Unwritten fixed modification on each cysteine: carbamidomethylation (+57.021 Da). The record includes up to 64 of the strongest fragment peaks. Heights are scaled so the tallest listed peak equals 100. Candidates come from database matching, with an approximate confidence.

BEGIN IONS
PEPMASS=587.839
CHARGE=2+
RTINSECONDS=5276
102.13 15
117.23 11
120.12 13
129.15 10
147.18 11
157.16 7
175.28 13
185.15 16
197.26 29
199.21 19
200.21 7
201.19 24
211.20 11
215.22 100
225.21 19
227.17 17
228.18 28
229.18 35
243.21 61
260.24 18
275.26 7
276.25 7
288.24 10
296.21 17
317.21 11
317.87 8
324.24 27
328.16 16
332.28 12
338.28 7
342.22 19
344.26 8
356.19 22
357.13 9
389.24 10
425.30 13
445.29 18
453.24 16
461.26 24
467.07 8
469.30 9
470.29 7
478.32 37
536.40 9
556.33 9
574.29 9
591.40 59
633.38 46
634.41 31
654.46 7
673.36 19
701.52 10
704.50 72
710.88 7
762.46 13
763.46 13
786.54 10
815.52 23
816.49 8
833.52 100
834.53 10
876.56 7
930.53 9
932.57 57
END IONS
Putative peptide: ELVELLW(diox)LK
Reliability: 0.45
Next best: EIVELLW(diox)LK (prob. 0.45)
I/L variants: identical fragment masses.
Annotated peaks for the leading candidate:
102.13  a1+
129.15  y1-H2O+
147.18  y1+
215.22  a2+
225.21  b2-H2O+
243.21  b2+
260.24  y2+
296.21  y4++
324.24  b3-H2O+
342.22  b3+
453.24  b4-H2O+
461.26  y3-NH3+
467.07  y7++
478.32  y3+
591.40  y4+
704.50  y5+
815.52  y6-H2O+
833.52  y6+
834.53  y6+ M+1
932.57  y7+

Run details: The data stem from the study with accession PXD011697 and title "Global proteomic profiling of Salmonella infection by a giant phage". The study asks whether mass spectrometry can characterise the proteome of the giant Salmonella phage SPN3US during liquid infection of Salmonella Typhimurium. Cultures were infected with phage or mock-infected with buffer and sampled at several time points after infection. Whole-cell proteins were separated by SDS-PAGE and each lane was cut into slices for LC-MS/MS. Sample details: organism: Salmonella enterica serovar Typhimurium; material: cells; medium: M9CA medium with glucose. enzyme=trypsin. Instrument = Orbitrap Fusion Lumos. The fragment scans are low resolution (about ±0.5 m/z).